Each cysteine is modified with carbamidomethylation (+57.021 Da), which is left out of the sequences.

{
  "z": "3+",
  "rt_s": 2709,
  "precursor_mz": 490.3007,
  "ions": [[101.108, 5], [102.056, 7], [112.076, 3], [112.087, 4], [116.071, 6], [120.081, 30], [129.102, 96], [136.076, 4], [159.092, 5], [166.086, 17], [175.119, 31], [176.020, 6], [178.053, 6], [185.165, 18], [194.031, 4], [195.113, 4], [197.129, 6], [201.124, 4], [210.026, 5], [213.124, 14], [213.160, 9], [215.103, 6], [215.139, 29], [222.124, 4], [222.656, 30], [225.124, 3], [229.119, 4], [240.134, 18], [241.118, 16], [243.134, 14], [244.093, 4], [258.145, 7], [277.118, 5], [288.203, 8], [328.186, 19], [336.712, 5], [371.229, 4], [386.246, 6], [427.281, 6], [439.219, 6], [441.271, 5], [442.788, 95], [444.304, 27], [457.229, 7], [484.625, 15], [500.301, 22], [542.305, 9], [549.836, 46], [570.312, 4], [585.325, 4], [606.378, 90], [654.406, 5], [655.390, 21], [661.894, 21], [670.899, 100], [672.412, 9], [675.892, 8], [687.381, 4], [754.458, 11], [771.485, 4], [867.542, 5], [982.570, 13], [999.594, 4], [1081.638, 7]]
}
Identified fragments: 175.119 [y1 +R] | 288.203 [y2 +I] | 444.304 [y3 +R] | 222.656 [y3++] | 672.412 [y5 +LD] | 336.712 [y5++] | 771.485 [y6 +V] | 386.246 [y6++] | 442.788 [y7++ +L] | 999.594 [y8 +D] | 500.301 [y8++] | 549.836 [y9++ +V] | 606.378 [y10++ +I] | 670.899 [y11++ +E] | 258.145 [b2 +KE] | 371.229 [b3 +I] | 585.325 [b5 +VD] | 427.281 [y3-NH3] | 542.305 [y4-NH3] | 654.406 [y5-H2O] | 655.390 [y5-NH3] | 754.458 [y6-NH3] | 867.542 [y7-NH3] | 982.570 [y8-NH3] | 1081.638 [y9-NH3] | 661.894 [y11-H2O++] | 240.134 [b2-H2O] | 241.118 [b2-NH3] | 101.108 [a1] | 484.625 [precursor-NH3+++] | 185.165 [int IV-CO] | 201.124 [int DL-CO] | 213.160 [int IV] | 215.103 [int VD] | 215.139 [int EI-CO] | 225.124 [int EI-H2O] | 229.119 [int DL] | 243.134 [int EI] | 328.186 [int IVD] | 441.271 [int IVDL] | 457.229 [int EIVD] | 102.056 [imm. E] | 112.087 [imm. R-NH3]
Candidate peptides:
- KEIVDLVLDRIR, probability 0.99
Modified residues: none | Formula: C65H117N19O19 | Precursor error: +2.0 ppm | Intensity explained: 76% | Cleavages seen: 10 of 11 | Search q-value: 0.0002

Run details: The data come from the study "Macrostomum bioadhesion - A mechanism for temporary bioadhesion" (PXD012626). The sample comes from Macrostomum lignano. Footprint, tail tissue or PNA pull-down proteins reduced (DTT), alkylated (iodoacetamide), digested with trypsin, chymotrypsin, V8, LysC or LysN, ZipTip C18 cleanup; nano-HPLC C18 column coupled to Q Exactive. Experimental condition: strain: DV1; material: tail tissue; extract: deglycosylated. Proteins were digested with Lys-N. Spectra were acquired by HCD fragmentation; the instrument was Q Exactive.